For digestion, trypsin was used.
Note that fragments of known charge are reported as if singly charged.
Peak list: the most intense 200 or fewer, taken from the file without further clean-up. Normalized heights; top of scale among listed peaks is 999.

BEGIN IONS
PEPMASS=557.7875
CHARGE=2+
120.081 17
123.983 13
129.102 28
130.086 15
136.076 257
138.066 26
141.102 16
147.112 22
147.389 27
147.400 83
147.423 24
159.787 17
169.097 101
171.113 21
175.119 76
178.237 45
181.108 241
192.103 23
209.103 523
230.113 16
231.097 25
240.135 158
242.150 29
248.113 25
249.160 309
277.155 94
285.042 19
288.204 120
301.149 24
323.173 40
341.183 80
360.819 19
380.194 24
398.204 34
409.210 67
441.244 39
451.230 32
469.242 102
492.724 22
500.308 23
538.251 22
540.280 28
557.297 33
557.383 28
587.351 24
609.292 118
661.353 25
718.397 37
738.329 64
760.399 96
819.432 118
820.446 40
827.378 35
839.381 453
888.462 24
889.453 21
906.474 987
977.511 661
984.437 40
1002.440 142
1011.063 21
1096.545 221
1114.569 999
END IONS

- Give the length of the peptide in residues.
  Peptide length = 10 residues.

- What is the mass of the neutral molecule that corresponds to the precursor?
  1113.560 Da [(m/z − 1.00728) × 2].

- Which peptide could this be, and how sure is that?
  - HASTMLGELR: near certain, 99%

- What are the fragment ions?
  171.11 = int LG | 175.12 = y1 | 181.11 = a2 | 209.10 = b2 | 288.20 = y2 | 587.35 = y5 | 718.40 = y6 | 819.43 = y7 | 827.38 = b8 | 888.46 = y8-18 | 889.45 = y8-17 | 906.47 = y8 | 977.51 = y9 | 1114.57 = parent

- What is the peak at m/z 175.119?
  m/z 175.119 corresponds to y1, i.e. the last residue (R), charge 1+.

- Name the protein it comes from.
  Vacuolar protein sorting-associated protein 35 (LOC118277349, A0A9R0DG44, Spodoptera frugiperda), residues 60 to 69 (not unique: other genes encoding it, 1).